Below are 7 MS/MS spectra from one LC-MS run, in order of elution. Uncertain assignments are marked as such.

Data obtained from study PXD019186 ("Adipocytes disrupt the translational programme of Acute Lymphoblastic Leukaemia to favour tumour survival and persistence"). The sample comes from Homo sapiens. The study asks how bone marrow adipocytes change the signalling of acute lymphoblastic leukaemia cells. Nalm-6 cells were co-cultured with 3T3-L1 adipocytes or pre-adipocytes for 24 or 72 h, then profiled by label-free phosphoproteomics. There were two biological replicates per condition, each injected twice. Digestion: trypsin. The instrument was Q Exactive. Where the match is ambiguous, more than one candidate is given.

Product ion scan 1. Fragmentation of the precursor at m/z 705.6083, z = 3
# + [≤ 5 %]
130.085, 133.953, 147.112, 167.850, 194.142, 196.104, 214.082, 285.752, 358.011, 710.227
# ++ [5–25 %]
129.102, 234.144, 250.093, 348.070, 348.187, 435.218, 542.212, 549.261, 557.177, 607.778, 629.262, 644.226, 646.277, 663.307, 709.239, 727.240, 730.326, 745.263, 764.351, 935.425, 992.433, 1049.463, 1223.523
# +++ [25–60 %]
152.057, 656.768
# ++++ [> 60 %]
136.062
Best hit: KM(ox)S(ph)GGSTM(ox)SSGGGNTNNSNSK
P(correct): 85%
Other possibilities: KM(ox)SGGS(ph)TM(ox)SSGGGNTNNSNSK (confidence 10%)
The fragments leave the site open.
Elemental formula: C74H128N27O39PS2
Intensity explained: 39%
Marked peaks, taking the likeliest candidate: 129.102 (y1-H2O); 130.085 (y1-NH3); 147.112 (y1); 234.144 (y2); 348.187 (y3); 435.218 (y4); 549.261 (y5); 557.177 (b5); 646.277 (y6-NH3); 663.307 (y6); 727.240 (b7-H2O); 745.263 (b7); 764.351 (y7); 935.425 (y9); 992.433 (y10); 1049.463 (y11); 1223.523 (y13)

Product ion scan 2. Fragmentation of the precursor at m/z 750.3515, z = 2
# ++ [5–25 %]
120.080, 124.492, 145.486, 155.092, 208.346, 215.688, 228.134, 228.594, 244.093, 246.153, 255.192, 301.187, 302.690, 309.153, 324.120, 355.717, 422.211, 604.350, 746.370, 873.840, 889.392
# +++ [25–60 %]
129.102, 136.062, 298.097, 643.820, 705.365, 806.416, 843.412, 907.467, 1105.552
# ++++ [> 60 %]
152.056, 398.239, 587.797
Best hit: LNS(ph)PTTTSQIMAR
P(correct): 99%
Elemental formula: C58H103N18O24PS
Intensity explained: 30%
Marked peaks: 228.134 (b2); 246.153 (y2); 587.797 (y11-H3PO4++); 705.365 (y6); 806.416 (y7); 907.467 (y8); 1105.552 (y10)

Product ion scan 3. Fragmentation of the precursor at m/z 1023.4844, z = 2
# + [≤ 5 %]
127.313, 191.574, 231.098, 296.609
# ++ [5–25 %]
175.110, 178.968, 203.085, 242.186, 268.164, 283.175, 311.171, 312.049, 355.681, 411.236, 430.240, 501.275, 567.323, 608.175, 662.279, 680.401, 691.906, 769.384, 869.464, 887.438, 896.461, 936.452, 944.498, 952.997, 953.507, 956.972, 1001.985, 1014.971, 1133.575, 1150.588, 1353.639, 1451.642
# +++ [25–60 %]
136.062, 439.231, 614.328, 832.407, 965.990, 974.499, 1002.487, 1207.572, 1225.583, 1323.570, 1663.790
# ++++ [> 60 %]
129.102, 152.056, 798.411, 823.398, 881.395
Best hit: KIRLDT(ph)ETEGVPS(ph)TAIR
P(correct): 35%
Other possibilities: KIRLDT(ph)ETEGVPST(ph)AIR (confidence 20%); KIRLDTET(ph)EGVPS(ph)TAIR (confidence 15%); KIRLDT(ph)ET(ph)EGVPSTAIR (confidence 10%)
The fragments leave the site open.
Marked peaks, taking the likeliest candidate: 242.186 (b2); 823.398 (y7); 887.438 (b16-H3PO4++); 936.452 (b7); 974.499 (prec-H3PO4++); 1014.971 (prec-NH3++)

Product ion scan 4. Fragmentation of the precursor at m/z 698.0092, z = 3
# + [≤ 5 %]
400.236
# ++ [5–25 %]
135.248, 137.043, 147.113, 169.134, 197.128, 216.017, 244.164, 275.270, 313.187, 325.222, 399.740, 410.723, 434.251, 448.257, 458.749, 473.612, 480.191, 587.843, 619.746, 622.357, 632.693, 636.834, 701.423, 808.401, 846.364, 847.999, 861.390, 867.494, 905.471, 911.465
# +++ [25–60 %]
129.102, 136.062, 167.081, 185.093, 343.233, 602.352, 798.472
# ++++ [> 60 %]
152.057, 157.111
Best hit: SPSGPVKS(ph)PPLS(ph)PVGTTPVK
P(correct): 65%
Other possibilities: SPS(ph)GPVKSPPLS(ph)PVGTTPVK (confidence 15%); S(ph)PSGPVKSPPLS(ph)PVGTTPVK (confidence 15%)
The fragments leave the site open.
Marked peaks, taking the likeliest candidate: 129.102 (y1-H2O); 147.113 (y1); 167.081 (b2-H2O); 185.093 (b2); 325.222 (y3-H2O); 343.233 (y3); 399.740 (y8++); 434.251 (y9-H3PO4++); 458.749 (b10-H3PO4++); 587.843 (y12-H3PO4++); 602.352 (y6); 636.834 (y12++); 701.423 (y7); 798.472 (y8); 867.494 (y9-H3PO4); 905.471 (y18-H3PO4++)

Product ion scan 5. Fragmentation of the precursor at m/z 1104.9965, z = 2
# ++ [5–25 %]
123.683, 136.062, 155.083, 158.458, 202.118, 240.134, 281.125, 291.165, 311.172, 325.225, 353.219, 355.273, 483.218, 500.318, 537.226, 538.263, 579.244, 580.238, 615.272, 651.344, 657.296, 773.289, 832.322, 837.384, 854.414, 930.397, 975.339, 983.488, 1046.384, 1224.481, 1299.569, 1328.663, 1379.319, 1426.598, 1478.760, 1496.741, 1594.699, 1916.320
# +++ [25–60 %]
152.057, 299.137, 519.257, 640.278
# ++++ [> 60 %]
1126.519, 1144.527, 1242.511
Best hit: AASSPSNPAALPVASDSS(ph)PMGSK
P(correct): 75%
Other possibilities: AASSPSNPAALPVASDS(ph)SPMGSK (confidence 15%)
The fragments leave the site open.
Marked peaks, taking the likeliest candidate: 202.118 (a3); 240.134 (int PAA); 291.165 (y3); 299.137 (b4-H2O); 353.219 (int PAAL); 483.218 (b6-H2O); 519.257 (y5); 538.263 (int PSNPAA); 615.272 (b7); 773.289 (y7); 837.384 (b10-NH3); 854.414 (b10); 975.339 (y9); 1046.384 (y10); 1144.527 (y12-H3PO4); 1224.481 (y12-H2O); 1242.511 (y12); 1328.663 (y14-H3PO4); 1496.741 (y16-H3PO4); 1594.699 (y16)

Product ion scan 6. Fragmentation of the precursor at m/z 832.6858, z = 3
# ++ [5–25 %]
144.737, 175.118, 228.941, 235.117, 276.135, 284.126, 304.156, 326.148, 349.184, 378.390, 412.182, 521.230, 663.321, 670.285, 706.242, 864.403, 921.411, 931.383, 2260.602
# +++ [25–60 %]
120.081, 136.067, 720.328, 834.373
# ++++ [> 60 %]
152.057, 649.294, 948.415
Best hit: GNPGEQSPS(ph)PEQFINNAGAGDSSR
P(correct): 85%
Other possibilities: GNPGEQS(ph)PSPEQFINNAGAGDSSR (confidence 5%)
The fragments leave the site open.
Elemental formula: C98H151N32O43P
Intensity explained: 66%
Marked peaks, taking the likeliest candidate: 120.081 (immonium F); 175.118 (y1); 276.135 (int QF); 284.126 (int PGE); 326.148 (b4); 349.184 (y3); 412.182 (int PGEQ); 521.230 (y5); 649.294 (y7); 670.285 (b7); 720.328 (y8); 834.373 (y9); 931.383 (y10-NH3); 948.415 (y10)

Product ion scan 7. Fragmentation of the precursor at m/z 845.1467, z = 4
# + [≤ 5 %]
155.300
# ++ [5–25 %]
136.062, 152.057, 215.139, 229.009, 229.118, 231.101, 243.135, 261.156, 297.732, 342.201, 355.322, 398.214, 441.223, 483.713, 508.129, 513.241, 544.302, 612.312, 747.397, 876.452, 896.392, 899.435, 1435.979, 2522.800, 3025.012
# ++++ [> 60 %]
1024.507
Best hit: IETSIGQS(ph)TVIIDLTEDSNEQPDSLVDHNK
P(correct): 30%
Other possibilities: IETSIGQSTVIIDLTEDS(ph)NEQPDSLVDHNK (confidence 25%); IETSIGQSTVIIDLT(ph)EDSNEQPDSLVDHNK (confidence 15%); IETSIGQST(ph)VIIDLTEDSNEQPDSLVDHNK (confidence 15%)
The fragments leave the site open.
Marked peaks, taking the likeliest candidate: 215.139 (a2); 229.118 (int ID); 243.135 (b2); 261.156 (y2); 342.201 (int IID); 398.214 (y3); 513.241 (y4); 544.302 (b5); 612.312 (y5); 896.392 (b8); 899.435 (b9-H3PO4); 1024.507 (y9)